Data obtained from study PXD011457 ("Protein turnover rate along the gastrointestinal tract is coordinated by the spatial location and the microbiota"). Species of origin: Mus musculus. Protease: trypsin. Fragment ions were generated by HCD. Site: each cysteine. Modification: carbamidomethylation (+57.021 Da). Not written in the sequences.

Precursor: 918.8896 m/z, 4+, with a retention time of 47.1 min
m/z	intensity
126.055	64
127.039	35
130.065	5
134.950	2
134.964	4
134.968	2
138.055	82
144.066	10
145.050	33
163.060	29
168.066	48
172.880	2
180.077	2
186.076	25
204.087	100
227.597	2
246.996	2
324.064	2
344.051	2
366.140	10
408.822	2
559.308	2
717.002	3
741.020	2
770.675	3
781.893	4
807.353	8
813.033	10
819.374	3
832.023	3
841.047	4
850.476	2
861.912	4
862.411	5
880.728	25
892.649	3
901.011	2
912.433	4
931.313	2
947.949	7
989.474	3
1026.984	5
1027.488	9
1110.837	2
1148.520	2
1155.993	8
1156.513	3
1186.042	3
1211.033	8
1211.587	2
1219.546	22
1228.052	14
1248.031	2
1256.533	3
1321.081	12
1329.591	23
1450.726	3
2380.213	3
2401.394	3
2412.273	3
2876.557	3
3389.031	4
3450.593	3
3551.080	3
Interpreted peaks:
- y10(2+), 559.31
- y13(2+), 781.89
- y14(2+), 861.91
- y15(2+), 912.43
- y16(2+), 947.95
- y18(2+), 1026.98
- y17-H2O(2+), 989.47
- ox HexNAc fragment, 138.06
- ox HexNAc fragment, 144.07
- ox HexNAc-2H2O, 168.07
- ox HexNAc-H2O, 186.08
- ox HexNAc, 204.09
- ox HexHexNAc, 366.14
- Y0(2+), 1228.05
- Y1(2+), 1329.59
- y14(2+) 13C, 862.41
- y18(2+) 13C, 1027.49
Possible peptides:
1. QCN(+1216.42)GTATCWCVNTAGVRRTDK as its M+1 isotope, probability 0.90
Modified residues: an N-glycan of composition HexNAc2Hex5 on N3; Calculated monoisotopic mass: 3670.5179 Da; Bond coverage: 6 of 20; Protein: Epithelial cell adhesion molecule (Epcam, Q99JW5); Protein's organism: Mus musculus; Residues the ladder does not order: Q1-N3, G4-T5, W9-V11, N12-K21